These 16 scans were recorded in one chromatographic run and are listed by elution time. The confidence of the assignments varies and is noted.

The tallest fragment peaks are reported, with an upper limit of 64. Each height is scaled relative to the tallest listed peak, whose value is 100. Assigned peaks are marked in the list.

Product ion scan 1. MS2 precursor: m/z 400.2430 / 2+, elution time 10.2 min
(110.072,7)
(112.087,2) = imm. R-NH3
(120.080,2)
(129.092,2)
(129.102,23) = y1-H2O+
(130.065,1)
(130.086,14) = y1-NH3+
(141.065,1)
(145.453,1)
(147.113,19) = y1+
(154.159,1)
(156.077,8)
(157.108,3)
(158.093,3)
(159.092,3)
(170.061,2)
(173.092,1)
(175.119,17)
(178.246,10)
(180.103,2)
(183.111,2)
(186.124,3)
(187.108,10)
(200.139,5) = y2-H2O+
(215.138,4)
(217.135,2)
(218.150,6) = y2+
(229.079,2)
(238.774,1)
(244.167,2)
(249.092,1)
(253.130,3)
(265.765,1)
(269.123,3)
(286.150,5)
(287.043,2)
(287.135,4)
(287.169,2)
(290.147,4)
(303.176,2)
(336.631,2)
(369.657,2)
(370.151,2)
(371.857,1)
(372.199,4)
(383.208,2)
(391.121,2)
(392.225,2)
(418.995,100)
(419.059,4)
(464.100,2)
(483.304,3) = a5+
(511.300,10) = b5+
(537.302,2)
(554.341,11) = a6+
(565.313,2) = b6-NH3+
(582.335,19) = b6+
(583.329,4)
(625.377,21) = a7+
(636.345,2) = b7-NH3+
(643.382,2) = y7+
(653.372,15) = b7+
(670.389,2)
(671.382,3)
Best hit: RPGSLAAK
P(correct): 0.95

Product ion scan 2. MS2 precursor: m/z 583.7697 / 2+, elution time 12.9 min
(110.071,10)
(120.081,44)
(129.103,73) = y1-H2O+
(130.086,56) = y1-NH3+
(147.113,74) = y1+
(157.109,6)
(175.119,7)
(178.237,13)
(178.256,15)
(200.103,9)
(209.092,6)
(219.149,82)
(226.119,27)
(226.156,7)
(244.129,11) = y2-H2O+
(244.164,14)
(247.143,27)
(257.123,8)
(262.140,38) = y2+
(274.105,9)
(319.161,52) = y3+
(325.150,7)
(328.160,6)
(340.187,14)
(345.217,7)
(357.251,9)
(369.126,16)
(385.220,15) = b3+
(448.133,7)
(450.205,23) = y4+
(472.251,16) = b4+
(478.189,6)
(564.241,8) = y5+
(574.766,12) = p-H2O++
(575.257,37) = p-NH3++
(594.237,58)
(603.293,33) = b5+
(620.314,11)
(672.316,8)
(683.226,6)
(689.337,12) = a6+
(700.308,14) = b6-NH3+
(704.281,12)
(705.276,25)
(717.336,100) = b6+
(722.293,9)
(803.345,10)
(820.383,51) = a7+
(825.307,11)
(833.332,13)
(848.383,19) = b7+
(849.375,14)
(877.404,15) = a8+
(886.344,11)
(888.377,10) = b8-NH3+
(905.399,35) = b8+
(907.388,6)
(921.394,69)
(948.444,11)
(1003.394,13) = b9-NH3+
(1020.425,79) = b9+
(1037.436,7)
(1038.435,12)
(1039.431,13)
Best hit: RVESMNMGDK
P(correct): 0.99

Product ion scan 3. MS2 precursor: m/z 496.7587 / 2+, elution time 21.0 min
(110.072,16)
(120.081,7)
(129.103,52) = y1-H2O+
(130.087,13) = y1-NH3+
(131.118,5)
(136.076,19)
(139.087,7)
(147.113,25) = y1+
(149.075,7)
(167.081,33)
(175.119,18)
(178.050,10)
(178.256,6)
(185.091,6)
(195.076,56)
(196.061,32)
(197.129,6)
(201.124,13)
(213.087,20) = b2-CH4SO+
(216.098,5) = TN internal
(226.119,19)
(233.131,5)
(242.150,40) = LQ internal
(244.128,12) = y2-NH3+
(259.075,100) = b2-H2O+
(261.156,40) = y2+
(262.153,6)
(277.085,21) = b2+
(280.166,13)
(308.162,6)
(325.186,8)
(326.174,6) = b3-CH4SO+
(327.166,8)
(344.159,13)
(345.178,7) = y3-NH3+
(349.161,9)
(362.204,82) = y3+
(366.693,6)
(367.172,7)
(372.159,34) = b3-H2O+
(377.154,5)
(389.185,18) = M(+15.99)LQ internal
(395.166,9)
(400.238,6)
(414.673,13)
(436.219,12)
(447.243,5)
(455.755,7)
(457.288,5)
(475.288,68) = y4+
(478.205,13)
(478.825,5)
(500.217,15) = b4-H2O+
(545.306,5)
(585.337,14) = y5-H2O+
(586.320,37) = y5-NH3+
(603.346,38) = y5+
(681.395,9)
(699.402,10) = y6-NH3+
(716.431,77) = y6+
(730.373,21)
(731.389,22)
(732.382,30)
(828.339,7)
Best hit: EM(+15.99)LQITNK
P(correct): 0.99

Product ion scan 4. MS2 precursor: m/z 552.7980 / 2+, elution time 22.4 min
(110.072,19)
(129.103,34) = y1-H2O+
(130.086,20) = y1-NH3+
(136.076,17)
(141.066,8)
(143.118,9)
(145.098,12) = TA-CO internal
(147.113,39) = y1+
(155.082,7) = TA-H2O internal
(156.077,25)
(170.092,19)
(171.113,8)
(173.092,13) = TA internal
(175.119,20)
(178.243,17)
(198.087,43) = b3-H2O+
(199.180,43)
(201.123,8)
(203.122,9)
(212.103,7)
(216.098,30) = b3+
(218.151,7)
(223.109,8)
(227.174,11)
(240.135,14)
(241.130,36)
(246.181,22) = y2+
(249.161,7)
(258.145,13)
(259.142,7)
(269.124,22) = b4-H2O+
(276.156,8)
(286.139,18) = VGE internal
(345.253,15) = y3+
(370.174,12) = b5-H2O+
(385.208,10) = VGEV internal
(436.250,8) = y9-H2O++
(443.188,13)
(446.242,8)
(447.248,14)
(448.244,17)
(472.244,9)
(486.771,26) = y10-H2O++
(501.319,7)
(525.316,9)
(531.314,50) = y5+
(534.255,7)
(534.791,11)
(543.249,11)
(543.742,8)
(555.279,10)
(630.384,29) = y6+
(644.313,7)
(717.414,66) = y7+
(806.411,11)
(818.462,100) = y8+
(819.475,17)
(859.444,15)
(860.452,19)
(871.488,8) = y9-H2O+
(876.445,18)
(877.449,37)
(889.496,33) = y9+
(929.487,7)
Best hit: GGTATSVGEVVK
P(correct): 0.99

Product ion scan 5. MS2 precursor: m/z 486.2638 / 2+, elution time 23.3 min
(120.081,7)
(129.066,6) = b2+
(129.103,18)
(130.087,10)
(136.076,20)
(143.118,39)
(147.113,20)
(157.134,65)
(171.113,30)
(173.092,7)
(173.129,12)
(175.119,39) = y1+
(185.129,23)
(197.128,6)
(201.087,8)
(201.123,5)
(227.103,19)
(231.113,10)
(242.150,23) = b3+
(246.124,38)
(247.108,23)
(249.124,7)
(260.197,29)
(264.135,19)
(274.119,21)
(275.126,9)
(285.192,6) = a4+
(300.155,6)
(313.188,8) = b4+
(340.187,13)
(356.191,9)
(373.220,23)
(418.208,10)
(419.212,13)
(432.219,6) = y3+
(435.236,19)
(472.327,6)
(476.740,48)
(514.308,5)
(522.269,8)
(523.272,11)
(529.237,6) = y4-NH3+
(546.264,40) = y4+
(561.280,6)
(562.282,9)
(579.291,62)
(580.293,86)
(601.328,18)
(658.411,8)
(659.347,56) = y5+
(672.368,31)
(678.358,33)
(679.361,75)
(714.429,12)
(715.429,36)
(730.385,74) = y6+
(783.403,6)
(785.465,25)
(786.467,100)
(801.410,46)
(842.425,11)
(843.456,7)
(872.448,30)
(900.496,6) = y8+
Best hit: AGLALNQER
P(correct): 0.90
Probable co-eluting peptide: VAEADLPTR [z=2] - b2+ 171.113, b3+ 300.155, y3+ 373.220, y5+ 601.328, y6+ 672.368, y7+ 801.410, y8+ 872.448

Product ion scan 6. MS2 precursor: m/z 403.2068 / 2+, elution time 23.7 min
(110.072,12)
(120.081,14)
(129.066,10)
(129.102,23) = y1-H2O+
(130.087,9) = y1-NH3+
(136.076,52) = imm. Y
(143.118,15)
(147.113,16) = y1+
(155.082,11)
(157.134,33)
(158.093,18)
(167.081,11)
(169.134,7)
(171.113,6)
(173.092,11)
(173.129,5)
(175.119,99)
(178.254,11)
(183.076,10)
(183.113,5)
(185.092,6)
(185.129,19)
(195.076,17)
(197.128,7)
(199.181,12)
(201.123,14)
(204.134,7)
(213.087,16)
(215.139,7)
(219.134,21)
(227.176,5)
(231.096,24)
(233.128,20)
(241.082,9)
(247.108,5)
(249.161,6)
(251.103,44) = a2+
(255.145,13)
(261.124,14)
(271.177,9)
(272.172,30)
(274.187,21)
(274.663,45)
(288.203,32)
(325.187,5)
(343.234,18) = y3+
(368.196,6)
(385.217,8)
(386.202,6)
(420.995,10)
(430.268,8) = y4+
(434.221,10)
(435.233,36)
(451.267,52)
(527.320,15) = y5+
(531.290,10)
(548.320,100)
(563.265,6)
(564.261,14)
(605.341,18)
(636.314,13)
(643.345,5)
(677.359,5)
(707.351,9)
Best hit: DYPSPVK
P(correct): 0.75

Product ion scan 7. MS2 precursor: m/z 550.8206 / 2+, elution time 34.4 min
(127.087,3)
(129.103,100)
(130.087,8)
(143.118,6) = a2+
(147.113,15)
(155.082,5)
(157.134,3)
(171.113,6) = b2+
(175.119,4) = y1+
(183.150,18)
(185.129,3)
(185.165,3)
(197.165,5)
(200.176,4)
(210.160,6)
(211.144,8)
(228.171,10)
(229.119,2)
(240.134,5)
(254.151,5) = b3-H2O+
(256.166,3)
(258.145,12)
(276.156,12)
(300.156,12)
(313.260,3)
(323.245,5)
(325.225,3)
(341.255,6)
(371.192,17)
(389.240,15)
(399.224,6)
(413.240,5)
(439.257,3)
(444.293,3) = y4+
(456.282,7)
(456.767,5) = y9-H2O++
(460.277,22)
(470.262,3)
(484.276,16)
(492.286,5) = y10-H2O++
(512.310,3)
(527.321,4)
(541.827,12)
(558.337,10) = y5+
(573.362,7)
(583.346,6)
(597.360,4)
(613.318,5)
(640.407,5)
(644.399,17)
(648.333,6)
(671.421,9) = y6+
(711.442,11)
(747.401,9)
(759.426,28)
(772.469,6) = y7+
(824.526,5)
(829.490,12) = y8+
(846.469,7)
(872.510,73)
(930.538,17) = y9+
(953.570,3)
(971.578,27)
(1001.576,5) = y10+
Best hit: VATGTLNAVVR
P(correct): 0.90
Probable co-eluting peptide: KVIDAIALEK [z=2] - y1+ 147.113, b2+ 228.171, y2+ 276.156, b3+ 341.255, y3+ 389.240, b4+ 456.282, y4+ 460.277, b5+ 527.321, y5+ 573.362, b6+ 640.407, y6+ 644.399, b7+ 711.442, y7+ 759.426, b8+ 824.526, y8+ 872.510, b9+ 953.570, y9+ 971.578

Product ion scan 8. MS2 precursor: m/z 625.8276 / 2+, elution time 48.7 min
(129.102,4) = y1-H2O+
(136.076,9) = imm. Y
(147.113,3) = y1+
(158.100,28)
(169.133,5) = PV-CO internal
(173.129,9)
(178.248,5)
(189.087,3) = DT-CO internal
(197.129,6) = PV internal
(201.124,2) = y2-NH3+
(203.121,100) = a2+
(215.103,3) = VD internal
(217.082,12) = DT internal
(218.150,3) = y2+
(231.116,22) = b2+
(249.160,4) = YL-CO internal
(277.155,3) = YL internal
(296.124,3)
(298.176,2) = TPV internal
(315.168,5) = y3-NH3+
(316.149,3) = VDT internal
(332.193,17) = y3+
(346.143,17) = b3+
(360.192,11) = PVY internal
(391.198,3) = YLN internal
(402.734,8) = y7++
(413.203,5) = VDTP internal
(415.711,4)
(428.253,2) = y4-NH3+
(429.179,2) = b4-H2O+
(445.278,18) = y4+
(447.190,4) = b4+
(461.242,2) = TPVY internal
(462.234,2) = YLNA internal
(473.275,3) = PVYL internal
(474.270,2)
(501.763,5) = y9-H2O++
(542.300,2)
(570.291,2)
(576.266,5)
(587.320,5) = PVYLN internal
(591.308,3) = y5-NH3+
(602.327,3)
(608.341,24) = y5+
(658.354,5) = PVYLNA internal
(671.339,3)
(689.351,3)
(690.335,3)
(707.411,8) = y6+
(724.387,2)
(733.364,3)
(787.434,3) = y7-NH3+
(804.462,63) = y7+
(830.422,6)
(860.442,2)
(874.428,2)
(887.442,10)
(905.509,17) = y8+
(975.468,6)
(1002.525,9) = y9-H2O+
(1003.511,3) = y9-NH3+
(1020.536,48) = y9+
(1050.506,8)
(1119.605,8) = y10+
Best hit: MVDTPVYLNAK
P(correct): 0.99

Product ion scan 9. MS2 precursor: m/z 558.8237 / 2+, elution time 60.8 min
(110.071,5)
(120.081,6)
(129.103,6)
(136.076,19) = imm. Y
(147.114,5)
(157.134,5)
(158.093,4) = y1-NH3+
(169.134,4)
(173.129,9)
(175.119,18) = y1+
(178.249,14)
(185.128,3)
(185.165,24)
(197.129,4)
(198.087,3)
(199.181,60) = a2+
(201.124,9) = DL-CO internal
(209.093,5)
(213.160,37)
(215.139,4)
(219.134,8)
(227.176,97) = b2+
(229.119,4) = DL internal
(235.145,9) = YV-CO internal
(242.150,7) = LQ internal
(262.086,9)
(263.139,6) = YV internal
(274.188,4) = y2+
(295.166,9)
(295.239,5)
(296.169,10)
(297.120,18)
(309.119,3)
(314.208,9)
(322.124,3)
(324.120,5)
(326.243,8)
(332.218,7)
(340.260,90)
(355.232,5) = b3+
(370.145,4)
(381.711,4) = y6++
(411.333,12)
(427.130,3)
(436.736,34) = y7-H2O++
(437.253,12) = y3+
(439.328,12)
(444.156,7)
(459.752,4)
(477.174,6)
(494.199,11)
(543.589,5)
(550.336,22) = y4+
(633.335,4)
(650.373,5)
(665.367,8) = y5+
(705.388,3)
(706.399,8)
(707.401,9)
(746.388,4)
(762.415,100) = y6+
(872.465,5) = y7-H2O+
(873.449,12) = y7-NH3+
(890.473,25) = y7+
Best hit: LLQPDLYVR
P(correct): 0.99

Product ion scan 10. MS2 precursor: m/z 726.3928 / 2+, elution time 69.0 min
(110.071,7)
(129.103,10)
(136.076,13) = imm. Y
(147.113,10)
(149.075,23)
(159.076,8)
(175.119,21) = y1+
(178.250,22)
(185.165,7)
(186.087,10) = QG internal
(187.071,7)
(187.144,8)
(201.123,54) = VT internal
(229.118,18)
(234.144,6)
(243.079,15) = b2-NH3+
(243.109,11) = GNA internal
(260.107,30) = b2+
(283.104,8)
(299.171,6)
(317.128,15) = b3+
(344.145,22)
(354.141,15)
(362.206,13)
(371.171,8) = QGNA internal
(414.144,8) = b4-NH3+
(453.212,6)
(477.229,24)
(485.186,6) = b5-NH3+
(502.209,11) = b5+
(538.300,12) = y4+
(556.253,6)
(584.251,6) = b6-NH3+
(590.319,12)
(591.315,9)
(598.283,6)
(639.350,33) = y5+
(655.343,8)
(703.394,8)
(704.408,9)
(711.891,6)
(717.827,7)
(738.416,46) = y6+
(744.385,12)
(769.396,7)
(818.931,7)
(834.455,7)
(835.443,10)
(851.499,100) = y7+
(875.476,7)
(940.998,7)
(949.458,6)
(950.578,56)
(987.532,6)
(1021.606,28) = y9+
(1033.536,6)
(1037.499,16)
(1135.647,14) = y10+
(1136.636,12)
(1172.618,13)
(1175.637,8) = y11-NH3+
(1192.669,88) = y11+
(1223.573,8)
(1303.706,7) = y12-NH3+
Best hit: MQGNAVLVTSLYR
P(correct): 0.90
Probable co-eluting peptide: DLDASDMLIDGASK [z=2] - y1+ 147.113, b2+ 229.118, y2+ 234.144, b3+ 344.145, y4+ 362.206, y5+ 477.229, y6+ 590.319

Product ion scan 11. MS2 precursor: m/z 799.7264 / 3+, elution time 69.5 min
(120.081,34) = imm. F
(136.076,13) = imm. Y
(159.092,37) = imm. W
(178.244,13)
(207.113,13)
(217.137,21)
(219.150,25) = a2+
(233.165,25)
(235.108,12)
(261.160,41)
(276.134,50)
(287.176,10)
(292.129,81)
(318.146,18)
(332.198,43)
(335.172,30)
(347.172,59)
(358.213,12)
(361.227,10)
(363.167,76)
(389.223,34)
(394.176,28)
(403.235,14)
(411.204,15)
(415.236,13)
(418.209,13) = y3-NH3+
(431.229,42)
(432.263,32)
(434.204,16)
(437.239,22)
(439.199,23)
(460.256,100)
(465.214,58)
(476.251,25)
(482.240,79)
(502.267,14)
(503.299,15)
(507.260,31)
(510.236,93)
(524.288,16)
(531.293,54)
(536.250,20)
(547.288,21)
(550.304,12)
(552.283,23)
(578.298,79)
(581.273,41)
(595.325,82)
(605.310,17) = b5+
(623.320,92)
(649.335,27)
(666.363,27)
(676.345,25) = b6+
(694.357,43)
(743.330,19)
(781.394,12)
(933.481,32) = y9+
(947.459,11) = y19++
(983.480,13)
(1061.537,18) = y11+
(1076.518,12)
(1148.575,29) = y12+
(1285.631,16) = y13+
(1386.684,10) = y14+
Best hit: VFWATATAYTHSGAPTATGAYPR
P(correct): 0.90

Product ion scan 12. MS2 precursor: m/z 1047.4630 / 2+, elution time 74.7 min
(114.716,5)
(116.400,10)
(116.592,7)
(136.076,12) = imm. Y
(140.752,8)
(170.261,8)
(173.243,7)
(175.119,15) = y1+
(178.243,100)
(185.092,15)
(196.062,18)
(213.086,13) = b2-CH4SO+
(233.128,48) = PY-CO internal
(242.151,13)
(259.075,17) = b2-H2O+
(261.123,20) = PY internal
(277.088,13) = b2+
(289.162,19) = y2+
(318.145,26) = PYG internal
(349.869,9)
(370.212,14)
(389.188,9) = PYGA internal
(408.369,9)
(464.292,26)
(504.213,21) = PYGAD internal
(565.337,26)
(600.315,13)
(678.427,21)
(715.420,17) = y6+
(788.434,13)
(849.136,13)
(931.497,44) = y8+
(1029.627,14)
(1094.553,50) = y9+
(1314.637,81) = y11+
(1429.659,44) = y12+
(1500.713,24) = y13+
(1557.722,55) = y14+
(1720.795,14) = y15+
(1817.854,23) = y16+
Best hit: EM(+15.99)PYGADGYYSEEALINR
P(correct): 0.99

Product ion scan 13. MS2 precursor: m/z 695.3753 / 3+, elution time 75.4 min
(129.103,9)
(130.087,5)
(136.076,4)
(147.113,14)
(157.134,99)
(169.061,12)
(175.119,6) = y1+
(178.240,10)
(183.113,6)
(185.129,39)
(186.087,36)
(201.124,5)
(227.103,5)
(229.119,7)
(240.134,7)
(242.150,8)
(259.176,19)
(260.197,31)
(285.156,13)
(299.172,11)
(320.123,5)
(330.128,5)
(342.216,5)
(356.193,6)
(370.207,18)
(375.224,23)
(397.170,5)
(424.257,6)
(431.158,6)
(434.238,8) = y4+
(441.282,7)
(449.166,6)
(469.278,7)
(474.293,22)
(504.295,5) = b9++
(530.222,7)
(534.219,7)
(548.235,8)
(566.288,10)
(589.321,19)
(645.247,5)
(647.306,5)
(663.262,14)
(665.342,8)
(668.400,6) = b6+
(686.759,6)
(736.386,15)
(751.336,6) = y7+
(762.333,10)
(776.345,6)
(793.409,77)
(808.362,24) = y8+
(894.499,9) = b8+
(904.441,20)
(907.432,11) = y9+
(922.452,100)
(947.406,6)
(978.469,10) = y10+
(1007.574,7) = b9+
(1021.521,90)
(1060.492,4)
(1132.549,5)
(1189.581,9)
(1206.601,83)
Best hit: TLKEPVPEIVAVGAMDTASR
P(correct): 0.90
Probable co-eluting peptide: AIGQVEGFDVDIK [z=2] - y1+ 147.113, b2+ 185.129, b3+ 242.150, y2+ 260.197, b4+ 370.207, y3+ 375.224, b5+ 469.278, y4+ 474.293, y5+ 589.321, y6+ 736.386, y7+ 793.409, y8+ 922.452, y9+ 1021.521, y11+ 1206.601

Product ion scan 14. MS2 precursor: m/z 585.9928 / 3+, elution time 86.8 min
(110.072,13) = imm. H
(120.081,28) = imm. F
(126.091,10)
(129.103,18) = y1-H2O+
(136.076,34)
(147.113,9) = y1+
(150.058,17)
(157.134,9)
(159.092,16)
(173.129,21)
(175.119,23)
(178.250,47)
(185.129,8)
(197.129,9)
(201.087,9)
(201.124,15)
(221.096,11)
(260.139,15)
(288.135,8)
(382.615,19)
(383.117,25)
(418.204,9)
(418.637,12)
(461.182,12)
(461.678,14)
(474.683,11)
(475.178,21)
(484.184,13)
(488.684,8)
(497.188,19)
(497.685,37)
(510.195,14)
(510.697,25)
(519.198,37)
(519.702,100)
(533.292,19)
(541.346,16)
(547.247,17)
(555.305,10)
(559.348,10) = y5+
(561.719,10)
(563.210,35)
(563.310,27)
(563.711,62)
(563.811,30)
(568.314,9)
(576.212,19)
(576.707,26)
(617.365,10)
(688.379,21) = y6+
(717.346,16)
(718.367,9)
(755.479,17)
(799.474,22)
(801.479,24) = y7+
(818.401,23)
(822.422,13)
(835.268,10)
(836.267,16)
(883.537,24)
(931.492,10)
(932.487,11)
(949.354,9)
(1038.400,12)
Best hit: GLAHLFSTQLELAEVK
P(correct): 0.90

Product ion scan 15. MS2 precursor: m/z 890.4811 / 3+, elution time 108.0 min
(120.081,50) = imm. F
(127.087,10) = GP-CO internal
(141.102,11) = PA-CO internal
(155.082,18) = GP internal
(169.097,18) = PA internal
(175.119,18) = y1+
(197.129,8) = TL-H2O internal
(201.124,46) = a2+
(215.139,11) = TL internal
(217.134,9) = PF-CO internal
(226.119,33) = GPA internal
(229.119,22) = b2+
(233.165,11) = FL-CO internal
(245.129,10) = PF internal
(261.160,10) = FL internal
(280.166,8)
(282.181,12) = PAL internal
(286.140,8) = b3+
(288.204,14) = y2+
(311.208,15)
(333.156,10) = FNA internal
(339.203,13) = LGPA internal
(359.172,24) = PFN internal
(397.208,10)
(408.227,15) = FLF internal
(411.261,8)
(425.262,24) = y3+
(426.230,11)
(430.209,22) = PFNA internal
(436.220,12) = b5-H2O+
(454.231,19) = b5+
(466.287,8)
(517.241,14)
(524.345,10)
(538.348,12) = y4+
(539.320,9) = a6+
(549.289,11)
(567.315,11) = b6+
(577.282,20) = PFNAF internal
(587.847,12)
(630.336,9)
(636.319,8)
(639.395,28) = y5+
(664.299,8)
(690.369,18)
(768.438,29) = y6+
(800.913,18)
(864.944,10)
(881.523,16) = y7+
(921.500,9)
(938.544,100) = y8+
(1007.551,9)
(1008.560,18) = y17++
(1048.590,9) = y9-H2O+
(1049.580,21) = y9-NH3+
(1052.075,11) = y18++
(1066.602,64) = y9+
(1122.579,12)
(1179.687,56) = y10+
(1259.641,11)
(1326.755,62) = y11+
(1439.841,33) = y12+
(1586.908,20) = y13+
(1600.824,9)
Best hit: DLGPALSPFNAFLFLQGLETLHLR
P(correct): 0.90

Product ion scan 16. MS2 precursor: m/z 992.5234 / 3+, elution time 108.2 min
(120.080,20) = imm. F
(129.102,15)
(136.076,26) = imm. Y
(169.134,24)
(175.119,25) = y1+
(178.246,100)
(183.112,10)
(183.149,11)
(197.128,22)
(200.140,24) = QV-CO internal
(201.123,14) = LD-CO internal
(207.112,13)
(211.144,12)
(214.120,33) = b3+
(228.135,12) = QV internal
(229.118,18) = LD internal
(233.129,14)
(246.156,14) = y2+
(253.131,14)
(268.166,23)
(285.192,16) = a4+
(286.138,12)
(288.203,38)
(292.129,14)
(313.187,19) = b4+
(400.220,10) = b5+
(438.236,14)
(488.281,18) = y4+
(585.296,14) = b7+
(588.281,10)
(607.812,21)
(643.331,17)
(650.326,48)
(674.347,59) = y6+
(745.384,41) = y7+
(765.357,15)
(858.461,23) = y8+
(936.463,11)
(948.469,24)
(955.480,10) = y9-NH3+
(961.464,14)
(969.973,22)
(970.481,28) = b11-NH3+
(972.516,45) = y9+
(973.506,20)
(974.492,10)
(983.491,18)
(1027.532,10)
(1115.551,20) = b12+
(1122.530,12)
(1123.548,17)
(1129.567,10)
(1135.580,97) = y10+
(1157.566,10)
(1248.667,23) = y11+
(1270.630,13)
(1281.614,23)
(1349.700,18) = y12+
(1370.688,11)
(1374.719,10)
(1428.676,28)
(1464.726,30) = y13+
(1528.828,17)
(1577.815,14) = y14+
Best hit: AAAVSQGPASFQVALLDTLYNLAGEELAR
P(correct): 0.99

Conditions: The origin of the sample is Moorella thermoacetica ATCC 39073. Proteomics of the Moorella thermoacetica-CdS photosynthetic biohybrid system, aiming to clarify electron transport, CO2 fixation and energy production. Sample conditions: strain: ATCC 39073. Protein digestion was performed with trypsin. Fragmentation: HCD; instrument: Orbitrap Fusion Lumos.